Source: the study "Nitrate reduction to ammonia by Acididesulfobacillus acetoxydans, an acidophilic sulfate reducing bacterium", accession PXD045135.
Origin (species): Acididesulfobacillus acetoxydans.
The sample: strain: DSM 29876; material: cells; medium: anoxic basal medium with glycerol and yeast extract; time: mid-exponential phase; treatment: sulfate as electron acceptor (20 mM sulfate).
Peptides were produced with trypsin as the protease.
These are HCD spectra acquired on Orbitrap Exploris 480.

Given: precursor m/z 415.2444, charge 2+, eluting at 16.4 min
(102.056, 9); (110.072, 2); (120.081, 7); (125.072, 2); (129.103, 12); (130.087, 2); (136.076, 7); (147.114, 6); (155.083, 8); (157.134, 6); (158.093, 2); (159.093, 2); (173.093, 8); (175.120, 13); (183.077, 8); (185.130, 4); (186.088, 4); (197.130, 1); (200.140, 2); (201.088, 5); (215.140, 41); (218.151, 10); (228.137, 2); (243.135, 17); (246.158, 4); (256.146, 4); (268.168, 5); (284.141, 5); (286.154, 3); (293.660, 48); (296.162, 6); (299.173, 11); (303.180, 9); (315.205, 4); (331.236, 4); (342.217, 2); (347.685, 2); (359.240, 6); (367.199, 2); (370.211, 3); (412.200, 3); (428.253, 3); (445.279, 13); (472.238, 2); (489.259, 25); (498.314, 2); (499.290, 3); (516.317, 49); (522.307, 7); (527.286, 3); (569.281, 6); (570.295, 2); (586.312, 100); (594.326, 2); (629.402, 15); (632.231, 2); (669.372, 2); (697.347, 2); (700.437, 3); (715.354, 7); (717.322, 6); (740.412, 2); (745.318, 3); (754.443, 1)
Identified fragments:
516.317	y5
629.402	y6
445.279	y4
129.103	y1-H2O
299.173	internal IAN
218.151	y2
102.056	a1
173.093	a2
183.077	b2-H2O
296.162	b3-H2O
147.114	y1
201.088	b2
331.236	y3
315.205	y6^2+
499.290	y5-NH3
370.211	internal AIAN
700.437	y7
428.253	y4-NH3
130.087	y1-NH3
367.199	b4-H2O
200.140	y2-H2O
594.326	b6-H2O
Sequence: EAIANLAK - 99%
Modifications: none; Molecular formula: C36H64N10O12; Calculated monoisotopic mass: 828.4705 Da; Explained intensity: 32%; Bonds covered: 7 of 7; Organism: Acididesulfobacillus acetoxydans; Neutral mass: 828.474 Da; Specificity: one end was not made by the enzyme; Residues the ladder does not order: none